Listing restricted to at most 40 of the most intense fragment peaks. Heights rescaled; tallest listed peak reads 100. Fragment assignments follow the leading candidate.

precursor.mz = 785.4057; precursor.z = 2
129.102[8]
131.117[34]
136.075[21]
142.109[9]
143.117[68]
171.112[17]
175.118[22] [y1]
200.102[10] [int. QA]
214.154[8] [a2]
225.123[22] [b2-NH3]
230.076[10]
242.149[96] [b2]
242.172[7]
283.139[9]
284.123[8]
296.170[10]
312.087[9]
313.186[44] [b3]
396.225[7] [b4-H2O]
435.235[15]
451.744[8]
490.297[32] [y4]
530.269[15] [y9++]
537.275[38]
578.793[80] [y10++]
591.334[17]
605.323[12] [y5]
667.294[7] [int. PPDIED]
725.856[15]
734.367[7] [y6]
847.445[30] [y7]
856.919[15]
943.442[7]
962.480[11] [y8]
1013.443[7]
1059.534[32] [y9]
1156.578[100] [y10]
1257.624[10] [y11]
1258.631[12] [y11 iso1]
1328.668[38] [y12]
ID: IQATPPDIEDTLTR, 0.99
Modified residues: none; Formula: C67H112N18O25; Monoisotopic mass: 1568.8046 Da; Bond coverage: 10 of 13; Order taken from the database: I1-Q2, T11-T13

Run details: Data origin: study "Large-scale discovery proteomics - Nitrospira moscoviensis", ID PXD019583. The sample derives from Nitrospira moscoviensis. Protein cleavage by trypsin. Spectra from Q Exactive.